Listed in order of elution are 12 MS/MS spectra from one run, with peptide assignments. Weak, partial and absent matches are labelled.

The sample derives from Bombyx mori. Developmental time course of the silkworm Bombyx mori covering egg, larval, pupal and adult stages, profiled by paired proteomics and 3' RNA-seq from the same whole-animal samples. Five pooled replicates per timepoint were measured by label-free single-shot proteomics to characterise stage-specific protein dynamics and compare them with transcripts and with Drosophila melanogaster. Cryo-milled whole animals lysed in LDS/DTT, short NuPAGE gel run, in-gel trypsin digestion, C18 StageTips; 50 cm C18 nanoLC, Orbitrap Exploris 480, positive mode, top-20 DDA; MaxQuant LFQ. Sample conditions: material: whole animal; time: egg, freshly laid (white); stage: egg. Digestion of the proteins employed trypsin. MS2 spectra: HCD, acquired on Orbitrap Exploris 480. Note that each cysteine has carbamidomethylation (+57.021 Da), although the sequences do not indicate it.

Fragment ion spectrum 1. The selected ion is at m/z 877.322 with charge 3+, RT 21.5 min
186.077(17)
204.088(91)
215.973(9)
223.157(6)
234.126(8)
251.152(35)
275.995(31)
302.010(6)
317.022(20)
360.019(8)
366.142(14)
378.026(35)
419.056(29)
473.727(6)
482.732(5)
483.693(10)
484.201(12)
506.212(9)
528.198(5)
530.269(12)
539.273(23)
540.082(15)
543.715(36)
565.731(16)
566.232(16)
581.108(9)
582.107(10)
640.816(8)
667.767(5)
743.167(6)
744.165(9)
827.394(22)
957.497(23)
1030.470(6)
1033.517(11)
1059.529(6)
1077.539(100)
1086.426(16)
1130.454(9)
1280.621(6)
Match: not identified
Observed mass: 2628.944 Da

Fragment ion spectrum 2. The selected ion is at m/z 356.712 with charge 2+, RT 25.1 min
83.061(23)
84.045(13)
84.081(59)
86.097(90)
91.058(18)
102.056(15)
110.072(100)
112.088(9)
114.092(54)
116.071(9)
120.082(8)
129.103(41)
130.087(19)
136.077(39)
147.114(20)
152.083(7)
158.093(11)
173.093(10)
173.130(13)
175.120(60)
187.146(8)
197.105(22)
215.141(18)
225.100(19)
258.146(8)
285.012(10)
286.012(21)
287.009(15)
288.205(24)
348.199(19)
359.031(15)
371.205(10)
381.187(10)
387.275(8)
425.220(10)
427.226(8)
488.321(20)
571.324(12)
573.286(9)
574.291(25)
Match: GPNGVLR (long shot)
Observed mass: 711.409 Da
Peak identities: 86.097: L/I immonium | 175.120: y(1) | 288.205: y(2) | 348.199: prec-NH3(2+) | 158.093: y(1)-NH3 | 425.220: b(5) | 112.088: R-NH3 immonium | 387.275: y(3)

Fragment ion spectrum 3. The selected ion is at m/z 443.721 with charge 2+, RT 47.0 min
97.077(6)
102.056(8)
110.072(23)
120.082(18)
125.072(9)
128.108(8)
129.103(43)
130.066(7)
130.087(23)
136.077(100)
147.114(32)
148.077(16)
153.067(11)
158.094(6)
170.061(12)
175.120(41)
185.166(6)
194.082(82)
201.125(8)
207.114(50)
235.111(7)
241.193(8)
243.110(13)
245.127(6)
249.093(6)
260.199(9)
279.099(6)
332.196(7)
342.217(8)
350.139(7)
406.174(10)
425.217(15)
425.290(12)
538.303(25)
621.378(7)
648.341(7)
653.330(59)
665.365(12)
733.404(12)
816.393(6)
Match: no confident match
Observed mass: 885.427 Da

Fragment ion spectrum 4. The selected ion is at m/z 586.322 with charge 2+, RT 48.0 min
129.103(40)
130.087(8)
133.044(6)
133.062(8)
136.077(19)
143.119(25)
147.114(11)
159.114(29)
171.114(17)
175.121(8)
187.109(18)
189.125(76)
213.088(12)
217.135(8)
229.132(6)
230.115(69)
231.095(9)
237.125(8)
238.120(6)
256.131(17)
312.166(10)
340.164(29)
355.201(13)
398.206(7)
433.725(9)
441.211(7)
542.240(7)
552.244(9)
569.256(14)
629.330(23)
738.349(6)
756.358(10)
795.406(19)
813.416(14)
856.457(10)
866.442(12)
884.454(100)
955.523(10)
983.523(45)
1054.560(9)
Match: KVGSQEPSAVAV (very likely)
Bond coverage: 5 of 11
Observed mass: 1170.629 Da
Residues whose order the peaks leave open: K1-E6, P7-S8
Peak identities: 884.454: b(9) | 189.125: y(2) | 983.523: b(10) | 629.330: b(6) | 795.406: b(8)-H2O | 171.114: y(2)-H2O | 256.131: internal PSA | 813.416: b(8) | 355.201: b(4)-NH3 | 866.442: b(9)-H2O | 955.523: a(10) | 856.457: a(9) | 433.725: b(9)-H2O(2+) | 1054.560: b(11) | 398.206: b(8)-H2O(2+) | 238.120: internal PSA-H2O

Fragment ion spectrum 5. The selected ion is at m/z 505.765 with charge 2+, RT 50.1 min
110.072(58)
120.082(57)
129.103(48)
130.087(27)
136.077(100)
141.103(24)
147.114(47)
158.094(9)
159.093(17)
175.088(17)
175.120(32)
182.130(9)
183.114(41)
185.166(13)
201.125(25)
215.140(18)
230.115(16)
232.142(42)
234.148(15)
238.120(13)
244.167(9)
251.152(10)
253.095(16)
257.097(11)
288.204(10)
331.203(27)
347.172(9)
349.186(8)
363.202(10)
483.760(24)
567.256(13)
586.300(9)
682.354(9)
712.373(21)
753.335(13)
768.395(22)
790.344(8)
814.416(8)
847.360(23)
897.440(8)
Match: LESTYEIR (likely)
Observed mass: 1009.515 Da
Peak identities: 136.077: Y immonium | 175.120: y(1) | 768.395: y(6) | 215.140: a(2) | 288.204: y(2) | 158.094: y(1)-NH3 | 897.440: y(7)

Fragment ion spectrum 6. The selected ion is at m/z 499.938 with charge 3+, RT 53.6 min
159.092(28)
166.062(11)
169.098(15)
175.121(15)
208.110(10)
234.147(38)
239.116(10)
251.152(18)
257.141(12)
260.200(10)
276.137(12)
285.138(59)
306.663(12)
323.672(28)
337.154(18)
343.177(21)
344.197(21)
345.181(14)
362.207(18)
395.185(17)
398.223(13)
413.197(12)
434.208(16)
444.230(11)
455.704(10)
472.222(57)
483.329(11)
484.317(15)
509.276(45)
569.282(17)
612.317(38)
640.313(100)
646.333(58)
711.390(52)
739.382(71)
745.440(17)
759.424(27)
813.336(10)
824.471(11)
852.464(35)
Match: none found
Observed mass: 1496.792 Da

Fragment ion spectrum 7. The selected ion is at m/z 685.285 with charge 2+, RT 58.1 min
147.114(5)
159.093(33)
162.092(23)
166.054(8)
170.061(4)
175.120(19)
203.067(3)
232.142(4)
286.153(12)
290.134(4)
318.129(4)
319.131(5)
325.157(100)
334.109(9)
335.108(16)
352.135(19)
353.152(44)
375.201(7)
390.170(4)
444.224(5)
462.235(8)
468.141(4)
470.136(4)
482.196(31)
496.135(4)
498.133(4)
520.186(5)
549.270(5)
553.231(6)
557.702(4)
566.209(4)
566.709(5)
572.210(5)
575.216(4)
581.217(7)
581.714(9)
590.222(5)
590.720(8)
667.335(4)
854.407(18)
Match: unknown
Observed mass: 1368.555 Da

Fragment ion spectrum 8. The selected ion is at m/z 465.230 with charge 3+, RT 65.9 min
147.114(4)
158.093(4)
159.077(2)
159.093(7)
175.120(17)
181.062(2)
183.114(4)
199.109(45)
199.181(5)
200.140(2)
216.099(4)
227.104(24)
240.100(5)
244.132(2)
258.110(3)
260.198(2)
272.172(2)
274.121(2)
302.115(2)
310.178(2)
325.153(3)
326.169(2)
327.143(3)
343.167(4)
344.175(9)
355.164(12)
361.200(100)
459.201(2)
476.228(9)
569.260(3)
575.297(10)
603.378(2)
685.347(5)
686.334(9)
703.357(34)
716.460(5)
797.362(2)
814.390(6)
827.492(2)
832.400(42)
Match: unknown
Observed mass: 1392.668 Da

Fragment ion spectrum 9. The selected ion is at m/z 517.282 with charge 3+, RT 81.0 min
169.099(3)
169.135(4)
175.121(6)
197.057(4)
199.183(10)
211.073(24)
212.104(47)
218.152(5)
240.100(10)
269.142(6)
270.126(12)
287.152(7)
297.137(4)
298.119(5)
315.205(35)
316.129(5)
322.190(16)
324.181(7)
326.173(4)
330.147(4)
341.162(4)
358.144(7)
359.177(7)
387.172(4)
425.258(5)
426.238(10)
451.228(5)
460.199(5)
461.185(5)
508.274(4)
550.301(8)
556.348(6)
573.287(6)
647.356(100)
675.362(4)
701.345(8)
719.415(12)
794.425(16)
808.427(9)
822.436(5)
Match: no confident match
Observed mass: 1548.824 Da

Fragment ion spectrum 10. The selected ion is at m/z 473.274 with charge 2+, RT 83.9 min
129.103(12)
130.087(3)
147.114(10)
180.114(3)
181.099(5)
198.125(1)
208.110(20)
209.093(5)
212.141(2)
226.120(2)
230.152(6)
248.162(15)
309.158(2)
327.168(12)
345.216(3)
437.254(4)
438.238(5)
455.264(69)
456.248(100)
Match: no confident match
Observed mass: 944.533 Da

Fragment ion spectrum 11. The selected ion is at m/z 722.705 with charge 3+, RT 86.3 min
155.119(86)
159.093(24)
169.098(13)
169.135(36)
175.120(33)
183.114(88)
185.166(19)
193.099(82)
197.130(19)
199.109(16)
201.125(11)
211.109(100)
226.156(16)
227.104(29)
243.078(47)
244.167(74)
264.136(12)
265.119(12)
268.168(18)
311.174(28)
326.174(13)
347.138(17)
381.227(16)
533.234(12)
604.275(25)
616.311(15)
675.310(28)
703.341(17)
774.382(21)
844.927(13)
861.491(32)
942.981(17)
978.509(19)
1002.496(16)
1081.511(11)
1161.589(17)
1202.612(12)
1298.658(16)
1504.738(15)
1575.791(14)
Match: AVGEAYLSQHRLSYTLSDR (long shot); or YGTPQRMVSSTPTDGVARSR (long shot)
Another sequence also explains some of the peaks.
Observed mass: 2165.093 Da
Peak identities under the best match: 175.120: y(1) | 1575.791: b(14)

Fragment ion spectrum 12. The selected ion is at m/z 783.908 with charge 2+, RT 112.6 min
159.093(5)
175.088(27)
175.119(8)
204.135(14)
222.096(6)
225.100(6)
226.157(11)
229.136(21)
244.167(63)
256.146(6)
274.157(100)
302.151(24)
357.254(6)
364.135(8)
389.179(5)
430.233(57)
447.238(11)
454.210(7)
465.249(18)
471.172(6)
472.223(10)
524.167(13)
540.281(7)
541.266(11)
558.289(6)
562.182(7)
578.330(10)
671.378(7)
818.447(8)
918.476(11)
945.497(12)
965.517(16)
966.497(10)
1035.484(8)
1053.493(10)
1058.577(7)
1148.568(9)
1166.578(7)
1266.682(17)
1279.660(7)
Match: no confident match
Observed mass: 1565.801 Da